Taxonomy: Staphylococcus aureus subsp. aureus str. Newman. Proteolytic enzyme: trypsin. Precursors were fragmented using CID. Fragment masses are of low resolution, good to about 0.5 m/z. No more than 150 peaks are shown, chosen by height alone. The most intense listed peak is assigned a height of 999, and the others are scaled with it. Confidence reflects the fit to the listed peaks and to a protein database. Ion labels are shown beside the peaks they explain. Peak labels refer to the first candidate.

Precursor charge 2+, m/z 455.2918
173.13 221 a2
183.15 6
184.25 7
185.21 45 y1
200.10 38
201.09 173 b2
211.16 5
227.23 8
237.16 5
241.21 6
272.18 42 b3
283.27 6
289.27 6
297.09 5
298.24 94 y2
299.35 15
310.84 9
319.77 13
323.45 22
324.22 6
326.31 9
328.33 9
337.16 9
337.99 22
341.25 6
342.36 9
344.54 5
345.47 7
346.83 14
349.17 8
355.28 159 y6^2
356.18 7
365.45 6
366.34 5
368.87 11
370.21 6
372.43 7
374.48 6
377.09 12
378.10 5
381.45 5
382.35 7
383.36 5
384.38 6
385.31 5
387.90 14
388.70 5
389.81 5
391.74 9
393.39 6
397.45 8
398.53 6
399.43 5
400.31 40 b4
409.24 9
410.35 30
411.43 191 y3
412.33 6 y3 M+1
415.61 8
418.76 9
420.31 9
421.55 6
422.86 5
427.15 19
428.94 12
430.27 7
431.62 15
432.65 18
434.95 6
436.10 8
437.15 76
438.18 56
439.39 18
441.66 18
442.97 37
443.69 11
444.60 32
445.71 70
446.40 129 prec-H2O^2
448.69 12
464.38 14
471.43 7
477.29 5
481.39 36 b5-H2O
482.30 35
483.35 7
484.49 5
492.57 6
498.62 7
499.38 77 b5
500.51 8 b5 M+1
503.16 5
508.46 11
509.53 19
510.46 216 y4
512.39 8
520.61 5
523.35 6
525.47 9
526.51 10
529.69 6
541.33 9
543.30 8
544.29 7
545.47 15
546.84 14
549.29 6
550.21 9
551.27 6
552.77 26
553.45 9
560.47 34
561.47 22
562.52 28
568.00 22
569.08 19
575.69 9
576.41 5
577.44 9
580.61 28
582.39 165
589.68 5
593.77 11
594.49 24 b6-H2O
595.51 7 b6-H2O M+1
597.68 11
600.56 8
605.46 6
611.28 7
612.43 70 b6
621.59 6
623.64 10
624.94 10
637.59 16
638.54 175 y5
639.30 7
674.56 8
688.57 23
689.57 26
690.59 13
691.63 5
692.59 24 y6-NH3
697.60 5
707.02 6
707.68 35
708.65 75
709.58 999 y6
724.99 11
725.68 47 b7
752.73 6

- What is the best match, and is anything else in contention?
    SIAQVILR[Label:13C(6)15N(4)]: 99%

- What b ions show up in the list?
  b2, b3, b4, b5, b6 and b7.